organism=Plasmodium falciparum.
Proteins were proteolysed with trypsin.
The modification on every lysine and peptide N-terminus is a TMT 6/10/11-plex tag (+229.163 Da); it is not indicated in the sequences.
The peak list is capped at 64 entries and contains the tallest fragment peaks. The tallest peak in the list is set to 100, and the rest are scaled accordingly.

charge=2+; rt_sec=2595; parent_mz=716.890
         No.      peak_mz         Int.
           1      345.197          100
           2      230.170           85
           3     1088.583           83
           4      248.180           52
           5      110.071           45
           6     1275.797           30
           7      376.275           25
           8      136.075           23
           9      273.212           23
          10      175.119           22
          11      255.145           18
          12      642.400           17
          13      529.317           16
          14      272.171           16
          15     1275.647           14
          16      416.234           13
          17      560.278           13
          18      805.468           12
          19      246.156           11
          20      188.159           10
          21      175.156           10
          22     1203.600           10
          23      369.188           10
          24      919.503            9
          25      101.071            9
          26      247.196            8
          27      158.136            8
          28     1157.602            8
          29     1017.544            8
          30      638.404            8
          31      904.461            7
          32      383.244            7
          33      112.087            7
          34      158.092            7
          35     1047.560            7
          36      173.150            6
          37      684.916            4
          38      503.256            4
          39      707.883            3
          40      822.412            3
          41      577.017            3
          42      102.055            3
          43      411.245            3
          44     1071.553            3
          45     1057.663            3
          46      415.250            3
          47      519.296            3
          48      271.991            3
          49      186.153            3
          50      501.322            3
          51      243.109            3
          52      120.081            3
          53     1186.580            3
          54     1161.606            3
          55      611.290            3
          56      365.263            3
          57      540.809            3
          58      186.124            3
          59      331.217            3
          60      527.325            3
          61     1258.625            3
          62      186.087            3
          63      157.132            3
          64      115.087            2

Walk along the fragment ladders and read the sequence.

Precursor m/z = 716.890, charge = 2+, neutral mass = 1431.765 Da.

For the y series, read from the C-terminus and start from water plus a proton (19.018):
y1 175.119: +156.101 = R
y2 272.171: +97.052 = P
y(n) 904.461: +632.290 = an unassigned stretch
y(n) 1017.544: +113.083 = L/I
y(n) 1088.583: +71.039 = A
Last y ion to whole peptide (MH+): 344.19 = tentatively D, after taking off the terminal +229.16

b series, N-terminal residue first, counted from a proton (1.007):
b1 345.197: +344.190 = tentatively D, after taking off the terminal +229.16
b2 416.234: +71.037 = A
b3 529.317: +113.083 = L/I
b4 642.400: +113.083 = L/I
b5 805.468: +163.068 = Y
b6 919.503: +114.035 = N
b7 1047.560: +128.057 = Q
b8 1161.606: +114.046 = N
Last b ion to whole peptide (MH+, less water): 253.16 = maybe P + R; order not shown

Result: <gap 344.190>ALLYNQNPR, incomplete where a mass is shown. L stands for leucine or isoleucine, which have the same mass.

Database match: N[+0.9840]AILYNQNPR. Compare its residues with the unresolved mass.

344.190: [+229.1629]-N[+0.9840], 344.190 by calculation
Its calculated mass is 1431.767 Da, and the precursor gives 1431.765.

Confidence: secure
Annotated peaks: 345.197 b1, 230.170 tag ion, 1088.583 y9, 136.075 imm Y, 175.119 y1, 255.145 y2-NH3, 642.400 b4, 529.317 b3, 272.171 y2, 416.234 b2, 805.468 b5, 369.188 y3-NH3, 919.503 b6, 101.071 imm Q, 1017.544 y8, 904.461 y7, 112.087 imm R-NH3, 158.092 y1-NH3, 1047.560 b7, 707.883 precursor-H2O^2, 1071.553 y9-NH3, 501.322 a3, 243.109 int. NQ, 1161.606 b8, 611.290 y5-NH3